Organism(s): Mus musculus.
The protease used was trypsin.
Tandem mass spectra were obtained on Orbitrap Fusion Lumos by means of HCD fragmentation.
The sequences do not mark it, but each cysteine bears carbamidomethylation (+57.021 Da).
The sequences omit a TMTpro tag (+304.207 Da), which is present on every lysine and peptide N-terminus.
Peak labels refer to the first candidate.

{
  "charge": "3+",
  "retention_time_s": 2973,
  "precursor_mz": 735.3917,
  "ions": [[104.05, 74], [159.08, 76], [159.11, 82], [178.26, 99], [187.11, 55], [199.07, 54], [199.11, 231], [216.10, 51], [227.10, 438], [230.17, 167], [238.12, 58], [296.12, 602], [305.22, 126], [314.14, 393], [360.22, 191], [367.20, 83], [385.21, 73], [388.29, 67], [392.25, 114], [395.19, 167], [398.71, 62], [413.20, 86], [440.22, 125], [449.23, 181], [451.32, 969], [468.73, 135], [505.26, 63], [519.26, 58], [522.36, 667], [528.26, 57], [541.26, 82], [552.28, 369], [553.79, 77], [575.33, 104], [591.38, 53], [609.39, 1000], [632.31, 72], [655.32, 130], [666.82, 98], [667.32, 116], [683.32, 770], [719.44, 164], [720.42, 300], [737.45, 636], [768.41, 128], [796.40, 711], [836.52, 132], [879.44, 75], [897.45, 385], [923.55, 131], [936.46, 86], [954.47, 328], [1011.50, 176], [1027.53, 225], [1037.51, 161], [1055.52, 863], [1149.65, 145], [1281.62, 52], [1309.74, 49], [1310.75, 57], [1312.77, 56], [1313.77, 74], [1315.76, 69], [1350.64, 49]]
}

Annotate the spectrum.
104.05 = immonium M; 159.08 = int TG; 159.11 = int SV-28; 187.11 = int SV; 199.11 = int TP; 216.10 = int QS; 227.10 = int PE; 296.12 = int PES-18; 305.22 = cleaved tag; 314.14 = int PES; 360.22 = y4-18^2; 392.25 = b1; 413.20 = int PESV; 451.32 = y1; 522.36 = y2; 541.26 = int PESVQ; 552.28 = b2; 575.33 = y8^2; 591.38 = y3-18; 609.39 = y3; 655.32 = a3; 683.32 = b3; 719.44 = y4-18; 720.42 = y4-17; 737.45 = y4; 768.41 = a4; 796.40 = b4; 836.52 = y5; 879.44 = b5-18; 897.45 = b5; 923.55 = y6; 936.46 = b6-18; 954.47 = b6; 1027.53 = a7; 1037.51 = b7-18; 1055.52 = b7; 1149.65 = y8; 1281.62 = b9; 1350.64 = b10-18

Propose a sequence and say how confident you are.
SCMLTGTPESVQSAK, 99%

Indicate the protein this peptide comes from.
Far upstream element-binding protein 1 (Fubp1, Q91WJ8), residues 143 to 157.

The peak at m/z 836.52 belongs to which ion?
Peak at m/z 836.52, assigned y5: the last 5 residues (VQSAK), charge 1+.

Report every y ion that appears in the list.
y1, y2, y3, y4, y5, y6 and y8.